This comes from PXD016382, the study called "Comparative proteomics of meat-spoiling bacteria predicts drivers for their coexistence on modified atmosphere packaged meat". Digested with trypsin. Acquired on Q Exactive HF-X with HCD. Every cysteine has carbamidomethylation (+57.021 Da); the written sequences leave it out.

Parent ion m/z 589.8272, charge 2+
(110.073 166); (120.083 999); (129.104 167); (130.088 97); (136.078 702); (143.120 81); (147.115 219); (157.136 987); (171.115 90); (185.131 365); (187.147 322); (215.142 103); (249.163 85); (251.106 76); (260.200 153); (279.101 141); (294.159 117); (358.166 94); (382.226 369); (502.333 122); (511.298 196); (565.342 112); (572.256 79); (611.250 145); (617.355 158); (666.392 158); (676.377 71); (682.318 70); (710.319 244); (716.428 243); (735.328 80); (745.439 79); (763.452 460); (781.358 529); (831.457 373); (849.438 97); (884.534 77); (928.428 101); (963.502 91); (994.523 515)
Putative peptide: ALYDVDLEIK, probability 99%
Elemental formula: C54H87N11O18
Calculated monoisotopic mass: 1177.6231 Da
Precursor error: +14.2 ppm
Explained intensity: 47%
Bonds covered: 7 of 9
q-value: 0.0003
Organism: Carnobacterium divergens
Precursor neutral mass: 1177.640 Da
Fragment assignments:
(110.073 166) none; (120.083 999) none; (129.104 167) y1-H2O; (130.088 97) y1-NH3; (136.078 702) Y immonium; (143.120 81) none; (147.115 219) y1; (157.136 987) a2; (171.115 90) none; (185.131 365) b2; (187.147 322) none; (215.142 103) none; (249.163 85) none; (251.106 76) int YD-CO; (260.200 153) y2; (279.101 141) int YD; (294.159 117) none; (358.166 94) int DLE; (382.226 369) none; (502.333 122) y4; (511.298 196) none; (565.342 112) none; (572.256 79) none; (611.250 145) none; (617.355 158) y5; (666.392 158) none; (676.377 71) none; (682.318 70) none; (710.319 244) none; (716.428 243) y6; (735.328 80) none; (745.439 79) none; (763.452 460) none; (781.358 529) none; (831.457 373) y7; (849.438 97) none; (884.534 77) none; (928.428 101) none; (963.502 91) none; (994.523 515) y8